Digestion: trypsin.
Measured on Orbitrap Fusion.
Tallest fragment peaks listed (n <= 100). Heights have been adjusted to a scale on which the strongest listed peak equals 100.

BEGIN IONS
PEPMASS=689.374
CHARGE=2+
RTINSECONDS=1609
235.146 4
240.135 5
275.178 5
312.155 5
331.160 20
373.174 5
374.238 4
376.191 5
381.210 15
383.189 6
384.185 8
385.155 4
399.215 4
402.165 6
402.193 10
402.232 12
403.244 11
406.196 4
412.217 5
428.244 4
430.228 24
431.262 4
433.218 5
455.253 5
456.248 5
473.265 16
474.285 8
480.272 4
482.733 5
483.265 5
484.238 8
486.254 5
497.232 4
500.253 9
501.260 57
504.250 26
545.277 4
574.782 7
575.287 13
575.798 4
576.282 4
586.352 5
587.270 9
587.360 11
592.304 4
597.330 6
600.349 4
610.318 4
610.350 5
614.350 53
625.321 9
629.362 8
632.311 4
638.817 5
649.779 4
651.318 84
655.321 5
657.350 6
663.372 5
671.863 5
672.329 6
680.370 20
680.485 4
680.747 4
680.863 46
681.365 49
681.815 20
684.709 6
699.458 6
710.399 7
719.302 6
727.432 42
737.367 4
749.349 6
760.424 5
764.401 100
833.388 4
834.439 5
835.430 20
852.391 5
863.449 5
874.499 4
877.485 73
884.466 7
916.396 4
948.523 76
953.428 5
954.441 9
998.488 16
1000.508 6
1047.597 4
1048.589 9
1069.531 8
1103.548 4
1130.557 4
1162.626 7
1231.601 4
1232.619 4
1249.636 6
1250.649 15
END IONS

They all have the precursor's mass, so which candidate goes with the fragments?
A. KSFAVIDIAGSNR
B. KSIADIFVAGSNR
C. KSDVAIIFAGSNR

Choose C, KSDVAIIFAGSNR. Count of matched b and y ions: 9 for A, 8 for B and 18 for C.

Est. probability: 99%
Ion assignments: y_3 = 376.191, y_4 = 433.218, y_5 = 504.250, y_6 = 651.318, y_7 = 764.401, y_8 = 877.485, y_9 = 948.523, y_10 = 1047.597, y_11 = 1162.626, y_12 = 1249.636, y_12 2+ = 625.321, b_3 = 331.160, b_4 = 430.228, b_5 = 501.260, b_6 = 614.350, b_7 = 727.432, b_8 = 874.499, b_9 2+ = 473.265, y_12-NH3 = 1232.619, b_4-H2O = 412.217, b_5-NH3 = 484.238, b_6-NH3 = 597.330, b_7-NH3 = 710.399, a_4 = 402.232, a_6 = 586.352, parent-H2O 2+ = 680.370, parent-NH3 2+ = 680.863, parent-NH3 2+ 13C = 681.365